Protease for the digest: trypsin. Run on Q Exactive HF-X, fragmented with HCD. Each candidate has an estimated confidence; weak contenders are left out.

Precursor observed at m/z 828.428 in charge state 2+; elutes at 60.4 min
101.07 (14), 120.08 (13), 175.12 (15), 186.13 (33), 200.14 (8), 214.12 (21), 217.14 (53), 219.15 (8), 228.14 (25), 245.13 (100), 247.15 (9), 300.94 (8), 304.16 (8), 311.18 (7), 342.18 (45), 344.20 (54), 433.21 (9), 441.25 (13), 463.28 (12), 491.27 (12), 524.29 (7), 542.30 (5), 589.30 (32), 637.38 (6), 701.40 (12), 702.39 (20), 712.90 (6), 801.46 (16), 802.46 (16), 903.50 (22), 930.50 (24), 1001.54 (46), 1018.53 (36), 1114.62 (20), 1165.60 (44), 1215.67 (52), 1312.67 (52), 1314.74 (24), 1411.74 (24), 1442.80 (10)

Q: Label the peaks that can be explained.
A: 175.12 (y1), 701.40 (y6), 802.46 (y7), 903.50 (y8), 1018.53 (y9), 1165.60 (y10), 1312.67 (y11), 1411.74 (y12), 245.13 (b2), 344.20 (b3), 491.27 (b4), 217.14 (a2), 463.28 (a4), 219.15 (int FV-CO), 247.15 (int FV), 120.08 (immonium F)

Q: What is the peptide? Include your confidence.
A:
1) PFVFFDTTGNEIIR (0.90)

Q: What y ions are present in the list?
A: y1, y6, y7, y8, y9, y10, y11 and y12.

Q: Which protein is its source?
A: Acyl-ACP thioesterase (KII88_08785, A0AB35G1A9, Leuconostoc gelidum), residues 91 to 104.